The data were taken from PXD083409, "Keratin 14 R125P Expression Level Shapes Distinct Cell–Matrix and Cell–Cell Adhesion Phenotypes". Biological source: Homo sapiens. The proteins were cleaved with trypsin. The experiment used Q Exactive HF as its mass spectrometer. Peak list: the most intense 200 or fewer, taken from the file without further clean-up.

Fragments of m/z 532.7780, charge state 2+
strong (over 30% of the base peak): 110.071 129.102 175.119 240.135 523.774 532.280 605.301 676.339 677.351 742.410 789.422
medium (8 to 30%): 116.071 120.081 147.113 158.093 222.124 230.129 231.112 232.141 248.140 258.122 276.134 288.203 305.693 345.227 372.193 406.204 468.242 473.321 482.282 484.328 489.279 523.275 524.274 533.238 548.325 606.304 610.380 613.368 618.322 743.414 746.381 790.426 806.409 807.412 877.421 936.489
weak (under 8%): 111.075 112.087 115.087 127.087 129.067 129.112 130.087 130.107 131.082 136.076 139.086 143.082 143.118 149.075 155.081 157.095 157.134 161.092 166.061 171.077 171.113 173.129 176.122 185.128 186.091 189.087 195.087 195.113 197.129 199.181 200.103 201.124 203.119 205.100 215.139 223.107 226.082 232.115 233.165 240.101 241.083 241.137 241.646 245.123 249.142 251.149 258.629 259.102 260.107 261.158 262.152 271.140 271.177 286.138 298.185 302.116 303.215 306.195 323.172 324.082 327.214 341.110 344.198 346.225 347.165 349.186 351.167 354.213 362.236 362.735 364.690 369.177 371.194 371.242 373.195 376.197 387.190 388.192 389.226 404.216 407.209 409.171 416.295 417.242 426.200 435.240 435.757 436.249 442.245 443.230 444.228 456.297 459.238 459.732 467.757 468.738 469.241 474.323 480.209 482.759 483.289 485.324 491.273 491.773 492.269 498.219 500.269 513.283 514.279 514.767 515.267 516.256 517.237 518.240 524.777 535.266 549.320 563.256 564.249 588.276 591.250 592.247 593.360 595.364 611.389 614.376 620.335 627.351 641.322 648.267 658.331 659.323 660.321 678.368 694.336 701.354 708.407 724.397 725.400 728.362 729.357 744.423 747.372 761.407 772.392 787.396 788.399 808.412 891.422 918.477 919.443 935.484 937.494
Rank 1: QFIAAQGSSR (confidence 99%)
PTMs: none | Chemical formula: C45H73N15O15 | Calculated mass: 1063.5411 Da | Precursor mass error: +0.4 ppm | Observed mass: 1063.541 Da | Order not shown by the fragments: A5-Q6
Ions assigned: y1 = 175.119; y2 = 262.152; y3 = 349.186; y4 = 406.204; y6 = 605.301; y7 = 676.339; y8 = 789.422; y9 = 936.489; b2 = 276.134; y1-NH3 = 158.093; y2-NH3 = 245.123; y4-H2O = 388.192; y5-H2O = 516.256; y5-NH3 = 517.237; y5-H2O 2+ = 258.629; y6-NH3 = 588.276; y7-H2O = 658.331; y8-NH3 = 772.392; y9-H2O = 918.477; b2-H2O = 258.122; b3-NH3 = 372.193; b4-H2O = 442.245; b4-NH3 = 443.230; b5-H2O = 513.283; a2 = 248.140; parent-H2O 2+ = 523.774; int. AAQ = 271.140; imm R-NH3 = 112.087; imm F = 120.081; imm R = 129.112; y1 isotope = 176.122; a2 isotope = 249.142; b3-NH3 isotope = 373.195; y4 isotope = 407.209; y5-NH3 isotope = 518.240; parent-H2O 2+ isotope = 524.274; parent-H2O 2+ 2nd isotope = 524.777; y6 isotope = 606.304; y8 isotope = 790.426; y9 isotope = 937.494